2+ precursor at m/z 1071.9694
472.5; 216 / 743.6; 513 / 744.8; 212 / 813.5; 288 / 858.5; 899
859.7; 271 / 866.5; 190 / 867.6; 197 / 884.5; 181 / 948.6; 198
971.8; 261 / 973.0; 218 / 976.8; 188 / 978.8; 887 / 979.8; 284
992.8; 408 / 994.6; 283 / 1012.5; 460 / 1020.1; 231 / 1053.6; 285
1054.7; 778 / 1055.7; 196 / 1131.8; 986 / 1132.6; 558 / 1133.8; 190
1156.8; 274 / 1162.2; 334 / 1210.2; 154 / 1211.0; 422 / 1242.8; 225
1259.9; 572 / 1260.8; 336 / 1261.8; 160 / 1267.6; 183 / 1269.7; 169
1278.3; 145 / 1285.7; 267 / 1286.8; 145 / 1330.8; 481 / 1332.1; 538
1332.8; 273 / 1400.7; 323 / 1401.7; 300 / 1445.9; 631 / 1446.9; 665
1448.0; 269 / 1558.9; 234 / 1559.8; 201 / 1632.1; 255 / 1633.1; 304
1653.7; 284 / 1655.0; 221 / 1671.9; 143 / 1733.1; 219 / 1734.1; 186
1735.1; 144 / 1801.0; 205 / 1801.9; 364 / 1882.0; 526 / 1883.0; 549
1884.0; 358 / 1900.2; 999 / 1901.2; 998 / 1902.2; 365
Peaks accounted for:
- 472.5: y4
- 743.6: y7
- 744.8: y7 iso1
- 813.5: b6
- 858.5: y8
- 859.7: y8 iso1
- 866.5: b7-H2O
- 884.5: b7
- 948.6: y16^2
- 971.8: y9
- 994.6: b8-H2O
- 1012.5: b8
- 1131.8: y10
- 1132.6: y10 iso1
- 1242.8: y11-NH3
- 1259.9: y11
- 1260.8: y11 iso1
- 1267.6: b10-H2O
- 1285.7: b10
- 1286.8: b10 iso1
- 1330.8: y12
- 1400.7: b11
- 1401.7: b11 iso1
- 1445.9: y13
- 1446.9: y13 iso1
- 1558.9: b13
- 1559.8: b13 iso1
- 1632.1: y14
- 1633.1: y14 iso1
- 1653.7: b14-H2O
- 1671.9: b14
- 1733.1: y15
- 1734.1: y15 iso1
- 1801.0: b15
- 1900.2: b16
- 1901.2: b16 iso1
Top candidate: C[Carbamidomethyl]SYTE[Carbamidomethyl]DAQC[Carbamidomethyl]IDGTIEVPK (0.70) or C[Carbamidomethyl]SYTED[Carbamidomethyl]AQC[Carbamidomethyl]IDGTIEVPK (0.10) or none of these (0.20)
Localization is not certain.
From protein: Beta-2-glycoprotein 1 (APOH, P02749); Position in protein: 307-324; Organism: Homo sapiens; Measured neutral mass: 2141.924 Da

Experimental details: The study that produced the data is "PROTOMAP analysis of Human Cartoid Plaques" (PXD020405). The sample was prepared from Homo sapiens. Recorded for this sample: material: carotid atherosclerotic plaque tissue; clinical group: carotid atherosclerosis; method: SDS-PAGE in-gel tryptic digest, label-free LC-MS/MS; fraction: gel band 10. Protease for the digest: trypsin. Fragmentation = CID. Expect fragment mass errors of up to 0.5 m/z.